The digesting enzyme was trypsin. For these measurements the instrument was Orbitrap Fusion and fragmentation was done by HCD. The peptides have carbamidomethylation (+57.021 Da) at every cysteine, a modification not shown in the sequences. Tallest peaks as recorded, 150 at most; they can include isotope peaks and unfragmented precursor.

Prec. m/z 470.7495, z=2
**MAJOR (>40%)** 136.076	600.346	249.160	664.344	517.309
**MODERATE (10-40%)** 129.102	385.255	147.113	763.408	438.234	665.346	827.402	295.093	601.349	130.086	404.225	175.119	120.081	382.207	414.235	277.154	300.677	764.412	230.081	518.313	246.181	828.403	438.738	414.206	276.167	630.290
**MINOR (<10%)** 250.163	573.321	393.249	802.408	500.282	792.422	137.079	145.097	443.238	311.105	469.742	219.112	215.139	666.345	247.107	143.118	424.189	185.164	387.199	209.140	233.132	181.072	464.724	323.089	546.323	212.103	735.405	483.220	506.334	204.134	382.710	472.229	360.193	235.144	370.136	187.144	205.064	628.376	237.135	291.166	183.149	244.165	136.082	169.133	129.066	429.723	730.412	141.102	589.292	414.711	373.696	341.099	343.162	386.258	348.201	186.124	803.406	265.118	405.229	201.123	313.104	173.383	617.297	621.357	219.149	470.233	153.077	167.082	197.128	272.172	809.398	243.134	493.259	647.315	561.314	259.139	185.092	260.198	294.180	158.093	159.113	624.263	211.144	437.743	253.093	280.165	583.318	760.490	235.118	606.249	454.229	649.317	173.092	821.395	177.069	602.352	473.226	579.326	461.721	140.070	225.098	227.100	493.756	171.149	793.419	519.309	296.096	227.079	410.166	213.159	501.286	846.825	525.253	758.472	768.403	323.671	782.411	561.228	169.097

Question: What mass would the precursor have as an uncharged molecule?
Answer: That works out to 939.484 Da: (m/z − 1.00728) × 2.

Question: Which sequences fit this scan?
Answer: LYM(ox)LQTR
Match confidence: near certain

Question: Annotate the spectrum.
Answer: 175.119 = y1, 276.167 = y2, 404.225 = y3, 517.309 = y4, 664.344 = y5, 827.402 = y6, 414.206 = y6^2, 277.154 = b2, 424.189 = b3, 158.093 = y1-17, 387.199 = y3-17, 500.282 = y4-17, 600.346 = y5-64, 323.671 = y5-18^2, 763.408 = y6-64, 809.398 = y6-18, 382.207 = y6-64^2, 360.193 = b3-64, 647.315 = b5-18, 249.160 = a2, 136.076 = immonium Y, 137.079 = immonium Y M+1, 250.163 = a2 M+1, 382.710 = y6-64^2 M+1, 405.229 = y3 M+1, 414.711 = y6^2 M+1, 501.286 = y4-17 M+1, 518.313 = y4 M+1, 601.349 = y5-64 M+1, 602.352 = y5-64 M+2, 665.346 = y5 M+1, 666.345 = y5 M+2, 764.412 = y6-64 M+1, 828.403 = y6 M+1

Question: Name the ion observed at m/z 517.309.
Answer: m/z 517.309 corresponds to y4, i.e. the last 4 residues (LQTR), charge 1+.

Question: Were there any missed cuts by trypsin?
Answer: No missed sites.

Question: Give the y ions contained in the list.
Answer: y1, y2, y3, y4, y5 and y6.